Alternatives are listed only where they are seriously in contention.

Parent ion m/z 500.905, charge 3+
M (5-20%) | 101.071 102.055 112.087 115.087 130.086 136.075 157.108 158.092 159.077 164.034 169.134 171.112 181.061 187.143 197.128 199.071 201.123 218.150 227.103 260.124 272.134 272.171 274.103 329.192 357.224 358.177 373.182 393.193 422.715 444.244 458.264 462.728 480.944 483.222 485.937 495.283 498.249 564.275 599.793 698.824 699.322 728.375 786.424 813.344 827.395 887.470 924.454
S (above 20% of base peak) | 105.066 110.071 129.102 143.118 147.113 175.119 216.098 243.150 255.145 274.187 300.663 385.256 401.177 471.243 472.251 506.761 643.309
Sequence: SQSADAPGPTERER [near certain, 99%]
Modified residues: none
Molecular formula: C59H97N21O25
Theoretical neutral mass: 1499.6964 Da
Intensity explained: 36%
Backbone bonds with an ion: 7 of 13
Source protein: Homer protein homolog 3 (HOMER3, Q9NSC5)
Precursor neutral mass: 1499.693 Da
Order not shown by the fragments: S1-Q2, G8-E13
Labelled peaks: 175.12: y1, 422.72: y7++, 471.24: y8++, 506.76: y9++, 564.28: y10++, 599.79: y11++, 643.31: y12++, 216.10: b2, 157.11: y1-H2O, 158.09: y1-NH3, 827.40: y7-NH3, 924.45: y8-NH3, 462.73: y8-NH3++, 498.25: y9-NH3++, 698.82: y13-NH3++, 199.07: b2-NH3, 274.10: internal SAD, 101.07: immonium Q, 102.06: immonium E, 112.09: immonium R-NH3, 699.32: y13-NH3++ 13C

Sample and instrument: Sample organism: Homo sapiens. Sample conditions: material: cell line; strain: TYKNUCP. Peptides were generated by digestion with trypsin. The method of fragmentation was HCD.